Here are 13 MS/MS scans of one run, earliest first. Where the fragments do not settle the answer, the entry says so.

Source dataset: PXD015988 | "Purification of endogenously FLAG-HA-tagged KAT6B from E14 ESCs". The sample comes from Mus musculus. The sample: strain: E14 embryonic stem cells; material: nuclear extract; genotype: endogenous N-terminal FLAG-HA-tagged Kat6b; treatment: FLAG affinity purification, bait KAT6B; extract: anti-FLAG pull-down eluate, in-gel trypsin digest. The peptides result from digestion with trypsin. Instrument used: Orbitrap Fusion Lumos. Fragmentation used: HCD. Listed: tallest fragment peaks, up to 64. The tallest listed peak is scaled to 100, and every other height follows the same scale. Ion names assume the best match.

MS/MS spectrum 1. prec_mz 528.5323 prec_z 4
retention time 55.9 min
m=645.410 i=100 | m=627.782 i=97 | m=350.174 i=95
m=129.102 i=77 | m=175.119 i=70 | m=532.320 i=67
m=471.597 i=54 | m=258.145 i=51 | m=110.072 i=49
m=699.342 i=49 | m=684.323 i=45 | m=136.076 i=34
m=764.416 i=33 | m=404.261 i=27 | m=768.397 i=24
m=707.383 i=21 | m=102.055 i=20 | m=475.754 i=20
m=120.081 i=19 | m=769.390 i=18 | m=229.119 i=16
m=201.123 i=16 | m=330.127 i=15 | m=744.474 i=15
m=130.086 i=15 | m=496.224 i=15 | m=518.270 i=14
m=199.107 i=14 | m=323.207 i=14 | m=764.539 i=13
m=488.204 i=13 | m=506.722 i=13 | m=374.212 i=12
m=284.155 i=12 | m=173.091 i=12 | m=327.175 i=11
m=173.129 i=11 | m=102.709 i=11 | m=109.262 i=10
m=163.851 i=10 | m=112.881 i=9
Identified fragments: 102.055 is immonium E, 175.119 is y1, 201.123 is int(EV-CO), 229.119 is int(EV), 323.207 is y5²⁺, 330.127 is int(VDD), 350.174 is b6²⁺, 404.261 is y3, 471.597 is y12³⁺, 532.320 is y4, 627.782 is b11²⁺, 645.410 is y5, 684.323 is b12²⁺, 699.342 is b6, 744.474 is y6
Putative peptide: SRPKDDPEVDDLVLQTKR, probability 90%
Calculated mass: 2110.1018 Da
Explained intensity: 56%
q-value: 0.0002
Order taken from the database: S1-D6, P7-D11, T16-K17

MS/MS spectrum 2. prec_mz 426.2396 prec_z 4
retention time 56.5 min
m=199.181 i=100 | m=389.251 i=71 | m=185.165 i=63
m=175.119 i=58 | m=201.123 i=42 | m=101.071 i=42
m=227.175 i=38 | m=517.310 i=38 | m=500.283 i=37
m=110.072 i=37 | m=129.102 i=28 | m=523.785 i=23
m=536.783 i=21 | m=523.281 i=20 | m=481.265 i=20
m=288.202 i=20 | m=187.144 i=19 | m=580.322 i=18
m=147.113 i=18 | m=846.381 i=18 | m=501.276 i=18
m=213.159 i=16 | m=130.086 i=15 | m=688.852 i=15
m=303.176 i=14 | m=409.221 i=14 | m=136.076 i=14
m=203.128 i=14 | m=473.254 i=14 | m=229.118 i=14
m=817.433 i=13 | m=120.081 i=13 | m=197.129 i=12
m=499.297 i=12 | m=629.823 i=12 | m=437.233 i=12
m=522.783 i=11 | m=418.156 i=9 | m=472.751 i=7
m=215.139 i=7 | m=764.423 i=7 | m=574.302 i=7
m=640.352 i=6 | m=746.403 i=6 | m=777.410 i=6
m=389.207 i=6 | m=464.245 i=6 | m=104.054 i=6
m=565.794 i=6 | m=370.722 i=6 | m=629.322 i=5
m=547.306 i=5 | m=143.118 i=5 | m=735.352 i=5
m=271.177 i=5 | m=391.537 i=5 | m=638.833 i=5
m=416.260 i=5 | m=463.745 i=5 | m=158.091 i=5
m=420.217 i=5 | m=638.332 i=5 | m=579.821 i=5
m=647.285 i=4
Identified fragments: 101.071 is immonium Q, 110.072 is immonium H, 158.091 is y1-NH3, 175.119 is y1, 185.165 is int(IV-CO), 187.144 is int(TL-CO), 197.129 is int(TL-H2O), 199.181 is a2, 213.159 is int(IV), 215.139 is int(TL), 227.175 is b2, 271.177 is y2-NH3, 288.202 is y2, 370.722 is y6-H2O²⁺, 389.251 is y3, 437.233 is b8²⁺, 463.745 is b9-H2O²⁺, 472.751 is b9²⁺, 499.297 is y4-H2O, 500.283 is y4-NH3, 517.310 is y4, 536.783 is b10²⁺, 688.852 is y12²⁺, 764.423 is b14²⁺
Putative peptide: LIVDHHGTAQLQTLR, probability 99%
Calculated mass: 1700.9322 Da
Explained intensity: 58%
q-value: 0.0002
Order taken from the database: D4-T8

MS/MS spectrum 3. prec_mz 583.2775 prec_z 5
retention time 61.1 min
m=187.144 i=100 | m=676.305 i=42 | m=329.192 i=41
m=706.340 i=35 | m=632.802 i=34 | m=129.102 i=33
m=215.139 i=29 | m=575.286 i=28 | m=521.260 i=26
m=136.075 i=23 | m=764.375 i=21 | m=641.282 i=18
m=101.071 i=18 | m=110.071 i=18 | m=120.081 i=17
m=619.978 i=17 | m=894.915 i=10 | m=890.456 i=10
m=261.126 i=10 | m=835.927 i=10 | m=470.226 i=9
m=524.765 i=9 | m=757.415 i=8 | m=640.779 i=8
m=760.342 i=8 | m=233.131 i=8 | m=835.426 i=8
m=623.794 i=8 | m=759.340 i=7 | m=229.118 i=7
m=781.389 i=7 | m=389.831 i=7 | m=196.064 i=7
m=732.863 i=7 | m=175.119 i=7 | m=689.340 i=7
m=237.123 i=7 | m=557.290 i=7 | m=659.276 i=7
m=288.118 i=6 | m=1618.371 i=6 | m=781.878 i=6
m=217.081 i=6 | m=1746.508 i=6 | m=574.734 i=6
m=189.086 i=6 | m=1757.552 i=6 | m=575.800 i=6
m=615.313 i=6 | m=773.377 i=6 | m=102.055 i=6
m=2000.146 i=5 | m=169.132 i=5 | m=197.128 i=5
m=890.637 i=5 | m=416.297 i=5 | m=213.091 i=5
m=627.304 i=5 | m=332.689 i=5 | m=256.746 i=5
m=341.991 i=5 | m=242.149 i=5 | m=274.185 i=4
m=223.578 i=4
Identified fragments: 102.055 is immonium E, 110.071 is immonium H, 120.081 is immonium F, 129.102 is y1-H2O, 389.831 is b10³⁺, 416.297 is y3, 521.260 is y14³⁺, 524.765 is y9²⁺, 575.286 is y10²⁺, 623.794 is y11-H2O²⁺, 632.802 is y11²⁺, 640.779 is b11²⁺, 641.282 is b18³⁺, 676.305 is b12²⁺, 689.340 is y12²⁺, 732.863 is y13²⁺, 759.340 is b14-H2O²⁺, 781.389 is y14²⁺, 890.456 is y7
Putative peptide: KDNGEFSHHDLAPSLDTGTTEEDRLK, probability 90%
Calculated mass: 2911.3584 Da
Explained intensity: 37%
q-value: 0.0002
Order taken from the database: K1-D10, T20-D23, R24-K26

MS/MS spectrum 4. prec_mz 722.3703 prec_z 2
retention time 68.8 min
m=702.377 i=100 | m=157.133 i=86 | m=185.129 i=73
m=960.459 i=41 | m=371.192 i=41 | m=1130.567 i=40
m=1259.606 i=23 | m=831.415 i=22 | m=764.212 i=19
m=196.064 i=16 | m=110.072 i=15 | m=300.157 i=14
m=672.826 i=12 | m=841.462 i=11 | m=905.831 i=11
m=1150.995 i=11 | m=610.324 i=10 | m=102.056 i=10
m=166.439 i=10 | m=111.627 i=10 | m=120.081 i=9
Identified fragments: 102.056 is immonium E, 157.133 is a2, 185.129 is b2, 300.157 is int(IEG), 371.192 is b4, 702.377 is y7, 831.415 is y8, 960.459 is y9, 1130.567 is y11, 1259.606 is y12
Putative peptide: AIEGLEEPNGSSLK, probability 90%
Calculated mass: 1442.7253 Da
Explained intensity: 77%
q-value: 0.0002
Order taken from the database: A1-I2, P8-K14

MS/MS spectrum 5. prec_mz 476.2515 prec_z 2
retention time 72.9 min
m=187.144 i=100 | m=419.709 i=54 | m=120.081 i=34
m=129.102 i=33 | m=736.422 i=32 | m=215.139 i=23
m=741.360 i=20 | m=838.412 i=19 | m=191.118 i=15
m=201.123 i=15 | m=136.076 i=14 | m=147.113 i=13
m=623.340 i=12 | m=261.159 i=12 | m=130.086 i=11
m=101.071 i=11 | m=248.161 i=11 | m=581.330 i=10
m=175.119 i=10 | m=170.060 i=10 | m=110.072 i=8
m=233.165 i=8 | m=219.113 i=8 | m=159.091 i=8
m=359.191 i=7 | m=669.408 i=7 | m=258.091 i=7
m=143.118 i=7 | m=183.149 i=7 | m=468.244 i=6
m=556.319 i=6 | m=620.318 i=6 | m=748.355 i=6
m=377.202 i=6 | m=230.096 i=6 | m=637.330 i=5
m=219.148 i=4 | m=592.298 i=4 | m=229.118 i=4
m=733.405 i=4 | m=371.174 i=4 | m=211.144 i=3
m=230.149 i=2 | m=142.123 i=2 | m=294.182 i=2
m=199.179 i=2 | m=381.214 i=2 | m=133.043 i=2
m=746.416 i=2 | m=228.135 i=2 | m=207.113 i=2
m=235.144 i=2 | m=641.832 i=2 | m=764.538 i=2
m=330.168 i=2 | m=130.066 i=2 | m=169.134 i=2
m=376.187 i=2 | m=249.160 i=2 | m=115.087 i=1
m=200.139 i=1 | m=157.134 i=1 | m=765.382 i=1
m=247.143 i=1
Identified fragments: 120.081 is immonium F, 129.102 is y1-H2O, 130.086 is y1-NH3, 133.043 is immonium C(cam), 147.113 is y1, 183.149 is a2, 211.144 is b2, 294.182 is y2, 371.174 is b3, 381.214 is y3, 419.709 is y7²⁺, 468.244 is y4, 581.330 is y5, 741.360 is y6, 838.412 is y7
Putative peptide: IPC(+57.02)LSSFK, probability 99%
Calculated mass: 950.4895 Da
Explained intensity: 35%
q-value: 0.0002
Order taken from the database: none

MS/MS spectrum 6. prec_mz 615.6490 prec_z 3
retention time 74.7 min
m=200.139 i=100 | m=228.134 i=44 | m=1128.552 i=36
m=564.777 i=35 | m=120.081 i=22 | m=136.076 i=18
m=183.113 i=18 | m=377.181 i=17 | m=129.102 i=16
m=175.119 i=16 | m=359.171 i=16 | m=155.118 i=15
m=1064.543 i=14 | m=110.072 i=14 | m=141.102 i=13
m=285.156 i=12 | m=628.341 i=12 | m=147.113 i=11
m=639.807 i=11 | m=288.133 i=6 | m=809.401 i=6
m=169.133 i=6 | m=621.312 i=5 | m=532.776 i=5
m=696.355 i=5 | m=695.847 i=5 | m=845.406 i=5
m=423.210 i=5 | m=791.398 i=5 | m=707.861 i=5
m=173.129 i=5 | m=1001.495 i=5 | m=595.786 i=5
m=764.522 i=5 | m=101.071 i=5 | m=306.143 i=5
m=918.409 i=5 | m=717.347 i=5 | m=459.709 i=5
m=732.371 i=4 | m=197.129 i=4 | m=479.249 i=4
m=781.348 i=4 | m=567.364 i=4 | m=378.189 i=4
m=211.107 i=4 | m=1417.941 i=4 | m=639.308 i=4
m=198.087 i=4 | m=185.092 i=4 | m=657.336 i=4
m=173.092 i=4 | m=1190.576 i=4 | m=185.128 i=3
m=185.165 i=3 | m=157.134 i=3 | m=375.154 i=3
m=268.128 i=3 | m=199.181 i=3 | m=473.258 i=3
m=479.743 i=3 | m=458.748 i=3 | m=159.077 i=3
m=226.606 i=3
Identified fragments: 101.071 is immonium Q, 110.072 is immonium H, 120.081 is immonium F, 129.102 is y1-H2O, 147.113 is y1, 157.134 is int(AI-CO), 173.092 is y3-NH3²⁺, 185.128 is int(AI), 200.139 is a2, 211.107 is b2-NH3, 228.134 is b2, 268.128 is b3-NH3, 285.156 is b3, 288.133 is int(GFT-H2O), 306.143 is int(GFT), 377.181 is int(GFTA), 459.709 is y8²⁺, 532.776 is y10-CH4SO²⁺, 564.777 is y10²⁺, 717.347 is y7-CH4SO, 781.348 is y7, 809.401 is y15²⁺, 918.409 is y8, 1064.543 is y10-CH4SO, 1128.552 is y10
Putative peptide: NLGFTAIPLHGQM(+15.99)SQSK, probability 90%
Calculated mass: 1843.9251 Da
Explained intensity: 61%
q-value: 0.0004
Order taken from the database: N1-L2, F4-I7, P8-L9, G11-S16

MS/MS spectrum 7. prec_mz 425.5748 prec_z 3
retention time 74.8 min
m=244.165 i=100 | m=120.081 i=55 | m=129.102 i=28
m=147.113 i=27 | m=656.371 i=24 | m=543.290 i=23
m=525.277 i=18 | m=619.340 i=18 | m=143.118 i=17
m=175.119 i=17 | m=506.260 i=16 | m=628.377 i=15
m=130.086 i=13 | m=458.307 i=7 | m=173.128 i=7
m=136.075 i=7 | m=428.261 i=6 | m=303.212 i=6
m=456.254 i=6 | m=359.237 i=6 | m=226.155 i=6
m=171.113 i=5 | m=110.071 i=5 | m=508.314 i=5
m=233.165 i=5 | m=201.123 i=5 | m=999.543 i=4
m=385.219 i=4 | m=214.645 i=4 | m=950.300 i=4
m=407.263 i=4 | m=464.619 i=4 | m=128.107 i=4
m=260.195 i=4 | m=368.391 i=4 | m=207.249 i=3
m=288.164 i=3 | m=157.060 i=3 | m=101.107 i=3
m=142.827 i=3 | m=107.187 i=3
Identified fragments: 101.107 is immonium K, 120.081 is immonium F, 129.102 is y1-H2O, 130.086 is y1-NH3, 143.118 is int(VA-CO), 147.113 is y1, 171.113 is int(VA), 173.128 is int(SL-CO), 201.123 is int(SL), 226.155 is y2-H2O, 244.165 is y2, 385.219 is b3, 428.261 is a4, 456.254 is b4, 506.260 is y4, 525.277 is b5-H2O, 543.290 is b5, 619.340 is y5, 628.377 is a6, 656.371 is b6
Putative peptide: REVASLLFDPK, probability 99%
Calculated mass: 1273.7030 Da
Explained intensity: 79%
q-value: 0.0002
Order taken from the database: R1-V3, F8-D9

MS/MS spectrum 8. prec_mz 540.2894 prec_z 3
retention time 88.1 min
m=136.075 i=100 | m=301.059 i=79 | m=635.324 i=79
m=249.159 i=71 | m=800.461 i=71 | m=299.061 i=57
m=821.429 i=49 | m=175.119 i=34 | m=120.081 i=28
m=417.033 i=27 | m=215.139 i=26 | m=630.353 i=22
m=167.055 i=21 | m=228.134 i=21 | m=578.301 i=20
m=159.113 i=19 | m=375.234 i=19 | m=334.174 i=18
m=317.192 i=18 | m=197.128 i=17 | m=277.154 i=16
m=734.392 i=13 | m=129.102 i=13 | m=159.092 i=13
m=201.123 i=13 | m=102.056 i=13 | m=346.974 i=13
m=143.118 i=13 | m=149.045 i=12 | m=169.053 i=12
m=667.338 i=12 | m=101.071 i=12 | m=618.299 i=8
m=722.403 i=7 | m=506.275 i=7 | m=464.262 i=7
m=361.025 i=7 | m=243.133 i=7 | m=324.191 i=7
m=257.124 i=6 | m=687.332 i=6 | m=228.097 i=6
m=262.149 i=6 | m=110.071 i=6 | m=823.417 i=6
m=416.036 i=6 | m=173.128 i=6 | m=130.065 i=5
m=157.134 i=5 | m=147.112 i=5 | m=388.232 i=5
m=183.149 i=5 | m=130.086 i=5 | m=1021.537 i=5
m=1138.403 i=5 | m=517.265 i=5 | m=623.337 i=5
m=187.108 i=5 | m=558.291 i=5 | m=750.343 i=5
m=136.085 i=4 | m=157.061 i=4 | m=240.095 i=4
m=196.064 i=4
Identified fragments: 101.071 is immonium Q, 102.056 is a1, 120.081 is immonium F, 175.119 is y1, 215.139 is a2, 243.133 is b2, 317.192 is y3, 324.191 is b3-H2O, 464.262 is y4, 578.301 is y5, 618.299 is y6-NH3, 635.324 is y6, 667.338 is b6-H2O, 734.392 is y7, 821.429 is y8, 1021.537 is y10
Putative peptide: EIVQQSLSVGNFAAR, probability 99%
Calculated mass: 1617.8475 Da
Explained intensity: 30%
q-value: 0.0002
Order taken from the database: E1-I2, V3-Q5, S6-L7
Likely also present: YLGLLENVR, 2+, precursor 538.81. Ions: 277.154 is b2, 334.174 is b3, 388.232 is y3, 630.353 is y5, 800.461 is y7

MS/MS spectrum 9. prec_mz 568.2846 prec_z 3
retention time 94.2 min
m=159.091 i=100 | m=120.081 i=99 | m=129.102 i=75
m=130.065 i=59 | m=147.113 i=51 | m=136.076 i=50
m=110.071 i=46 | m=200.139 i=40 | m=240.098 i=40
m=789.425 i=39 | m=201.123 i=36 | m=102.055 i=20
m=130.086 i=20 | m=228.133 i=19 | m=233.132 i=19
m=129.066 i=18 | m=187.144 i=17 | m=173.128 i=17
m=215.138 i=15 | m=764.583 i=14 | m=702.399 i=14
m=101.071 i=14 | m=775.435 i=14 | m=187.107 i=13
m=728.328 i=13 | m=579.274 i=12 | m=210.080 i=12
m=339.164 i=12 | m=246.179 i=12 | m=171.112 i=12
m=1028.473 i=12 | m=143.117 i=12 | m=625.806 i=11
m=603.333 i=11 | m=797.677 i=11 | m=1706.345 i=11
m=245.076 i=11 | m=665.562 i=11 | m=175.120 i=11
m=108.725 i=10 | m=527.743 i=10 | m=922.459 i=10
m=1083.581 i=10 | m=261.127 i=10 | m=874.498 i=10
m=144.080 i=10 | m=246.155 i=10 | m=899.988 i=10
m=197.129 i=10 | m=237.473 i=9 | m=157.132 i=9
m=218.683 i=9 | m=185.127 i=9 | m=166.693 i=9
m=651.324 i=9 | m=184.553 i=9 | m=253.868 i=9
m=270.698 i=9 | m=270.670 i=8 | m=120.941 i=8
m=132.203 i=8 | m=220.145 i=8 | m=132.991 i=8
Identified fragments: 101.071 is immonium Q, 102.055 is immonium E, 129.102 is y1-H2O, 130.086 is y1-NH3, 147.113 is y1, 159.091 is immonium W, 246.179 is y2, 603.333 is y5, 702.399 is y6, 728.328 is b7, 789.425 is y7
Putative peptide: NNQGTVNWSVEDIVK, probability 90%
Calculated mass: 1701.8322 Da
Explained intensity: 30%
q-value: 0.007
Order taken from the database: N1-N7, E11-I13

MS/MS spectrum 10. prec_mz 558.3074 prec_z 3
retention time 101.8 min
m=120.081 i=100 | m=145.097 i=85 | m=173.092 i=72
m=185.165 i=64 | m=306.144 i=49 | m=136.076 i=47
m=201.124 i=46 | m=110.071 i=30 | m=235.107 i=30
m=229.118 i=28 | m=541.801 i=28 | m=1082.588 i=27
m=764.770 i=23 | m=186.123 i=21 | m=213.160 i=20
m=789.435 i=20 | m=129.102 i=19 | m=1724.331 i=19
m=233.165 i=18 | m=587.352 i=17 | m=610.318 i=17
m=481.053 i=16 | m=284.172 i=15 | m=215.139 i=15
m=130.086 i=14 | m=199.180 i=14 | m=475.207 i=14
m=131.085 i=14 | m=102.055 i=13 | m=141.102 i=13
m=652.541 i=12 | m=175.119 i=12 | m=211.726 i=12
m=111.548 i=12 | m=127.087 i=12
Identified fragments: 110.071 is immonium H, 129.102 is y1-H2O, 130.086 is y1-NH3, 136.076 is immonium Y, 145.097 is a2, 173.092 is b2, 284.172 is y2, 306.144 is int(AAY), 541.801 is y9²⁺, 1082.588 is y9
Putative peptide: TAAYAIPM(+15.99)LQSLLHK, probability 60%

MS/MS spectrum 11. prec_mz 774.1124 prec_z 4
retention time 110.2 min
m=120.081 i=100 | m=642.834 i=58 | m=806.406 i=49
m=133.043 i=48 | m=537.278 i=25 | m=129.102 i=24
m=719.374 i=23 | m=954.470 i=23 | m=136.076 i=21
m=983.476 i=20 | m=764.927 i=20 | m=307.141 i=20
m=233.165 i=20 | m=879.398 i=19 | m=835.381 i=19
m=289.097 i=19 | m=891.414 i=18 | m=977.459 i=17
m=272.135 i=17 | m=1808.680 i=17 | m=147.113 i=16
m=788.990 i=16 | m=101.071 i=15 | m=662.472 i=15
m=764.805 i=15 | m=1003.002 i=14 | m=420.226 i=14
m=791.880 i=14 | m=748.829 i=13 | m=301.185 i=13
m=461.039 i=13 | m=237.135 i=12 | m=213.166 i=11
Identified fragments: 101.071 is immonium Q, 120.081 is immonium F, 129.102 is y1-H2O, 133.043 is immonium C(cam), 147.113 is y1, 272.135 is b2, 307.141 is y2, 420.226 is y3, 537.278 is b5, 719.374 is y6, 806.406 is y7, 891.414 is b16²⁺, 977.459 is b9
Putative peptide: DRPPAPEDVSMKEESLC(+57.02)QAFSDALLC(+57.02)K, probability 90%
Calculated mass: 3092.4253 Da
Explained intensity: 51%
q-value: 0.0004
Order taken from the database: D1-R2, P3-A5, P6-V9, S10-L16, C17-F20, D22-L24

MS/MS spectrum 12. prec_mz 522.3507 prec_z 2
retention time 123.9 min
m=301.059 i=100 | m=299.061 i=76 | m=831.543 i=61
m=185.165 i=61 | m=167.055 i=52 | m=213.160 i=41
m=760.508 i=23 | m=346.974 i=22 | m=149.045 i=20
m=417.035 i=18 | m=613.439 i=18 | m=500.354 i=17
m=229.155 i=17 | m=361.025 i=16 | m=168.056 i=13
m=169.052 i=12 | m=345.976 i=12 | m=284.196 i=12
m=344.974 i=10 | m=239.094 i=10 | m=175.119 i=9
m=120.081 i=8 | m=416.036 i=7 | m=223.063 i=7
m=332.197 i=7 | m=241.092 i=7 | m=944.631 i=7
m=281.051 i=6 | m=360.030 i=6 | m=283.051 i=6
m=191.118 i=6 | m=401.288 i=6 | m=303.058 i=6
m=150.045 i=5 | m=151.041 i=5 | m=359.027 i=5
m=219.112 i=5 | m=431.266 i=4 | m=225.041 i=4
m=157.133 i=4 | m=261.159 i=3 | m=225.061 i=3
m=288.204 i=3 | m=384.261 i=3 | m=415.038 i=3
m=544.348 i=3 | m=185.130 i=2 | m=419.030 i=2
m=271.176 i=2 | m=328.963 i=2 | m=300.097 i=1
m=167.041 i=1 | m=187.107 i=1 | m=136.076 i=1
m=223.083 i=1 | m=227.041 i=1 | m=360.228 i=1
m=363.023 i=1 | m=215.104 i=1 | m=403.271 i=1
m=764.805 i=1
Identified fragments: 120.081 is immonium F, 175.119 is y1, 185.165 is a2, 213.160 is b2, 271.176 is y2-NH3, 284.196 is b3, 288.204 is y2, 332.197 is int(LAF), 360.228 is int(FLV), 384.261 is y3-NH3, 401.288 is y3, 403.271 is a4, 431.266 is b4, 500.354 is y4, 544.348 is b5, 613.439 is y5, 760.508 is y6, 831.543 is y7, 944.631 is y8
Putative peptide: VLAFLVLIR, probability 99%
Calculated mass: 1042.6903 Da
Explained intensity: 37%
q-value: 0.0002
Order taken from the database: none

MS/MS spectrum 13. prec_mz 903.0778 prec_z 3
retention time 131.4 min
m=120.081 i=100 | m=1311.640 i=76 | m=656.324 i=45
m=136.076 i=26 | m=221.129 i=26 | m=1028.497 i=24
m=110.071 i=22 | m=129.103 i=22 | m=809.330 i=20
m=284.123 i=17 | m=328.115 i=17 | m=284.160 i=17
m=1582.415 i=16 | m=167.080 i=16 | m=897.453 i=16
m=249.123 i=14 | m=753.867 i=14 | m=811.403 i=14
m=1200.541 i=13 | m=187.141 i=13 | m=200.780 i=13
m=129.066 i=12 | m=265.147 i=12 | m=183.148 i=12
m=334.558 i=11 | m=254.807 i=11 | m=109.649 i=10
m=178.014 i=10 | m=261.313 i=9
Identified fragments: 120.081 is immonium F, 129.103 is y1-H2O, 136.076 is immonium Y, 221.129 is a2, 249.123 is b2, 284.160 is int(PSV), 328.115 is int(PDD), 656.324 is y11²⁺, 809.330 is b7, 897.453 is y7, 1028.497 is y8, 1311.640 is y11
Putative peptide: TFESTENPDDFLPSVMTC(+57.02)VNYLK, probability 60%